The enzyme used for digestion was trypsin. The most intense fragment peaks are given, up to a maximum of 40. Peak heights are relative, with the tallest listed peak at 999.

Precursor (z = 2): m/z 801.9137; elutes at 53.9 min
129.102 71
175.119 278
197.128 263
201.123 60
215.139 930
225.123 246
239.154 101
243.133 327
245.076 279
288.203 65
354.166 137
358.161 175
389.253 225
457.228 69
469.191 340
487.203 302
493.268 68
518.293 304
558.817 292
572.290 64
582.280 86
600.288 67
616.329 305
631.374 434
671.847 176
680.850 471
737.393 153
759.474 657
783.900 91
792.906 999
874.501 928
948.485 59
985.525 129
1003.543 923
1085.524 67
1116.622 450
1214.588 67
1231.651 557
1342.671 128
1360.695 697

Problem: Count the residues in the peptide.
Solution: Residue count: 13.

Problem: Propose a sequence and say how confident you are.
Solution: EIEDLEDKLETIR
Posterior probability: 99%

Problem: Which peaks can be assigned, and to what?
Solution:
175.119 → y1
215.139 → a2
225.123 → b2-18
243.133 → b2
245.076 → int(ED)
288.203 → y2
354.166 → b3-18
358.161 → int(IED)
389.253 → y3
469.191 → b4-18
487.203 → b4
493.268 → y8-18(2+)
518.293 → y4
558.817 → y9(2+)
572.290 → a5
582.280 → b5-18
600.288 → b5
616.329 → y10(2+)
631.374 → y5
671.847 → y11-18(2+)
680.850 → y11(2+)
737.393 → y12(2+)
759.474 → y6
792.906 → p-18(2+)
874.501 → y7
985.525 → y8-18
1003.543 → y8
1085.524 → b9
1116.622 → y9
1214.588 → b10
1231.651 → y10
1342.671 → y11-18
1360.695 → y11

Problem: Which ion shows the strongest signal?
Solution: The peak at m/z 792.906 comes from p-18(2+), that is, the whole peptide after loss of water.

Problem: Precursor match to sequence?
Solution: The calculated m/z comes out at 801.9147, for an error of -1.2 ppm.

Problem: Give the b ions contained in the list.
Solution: b2, b4, b5, b9 and b10.

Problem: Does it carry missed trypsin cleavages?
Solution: The peptide has 1, after K8.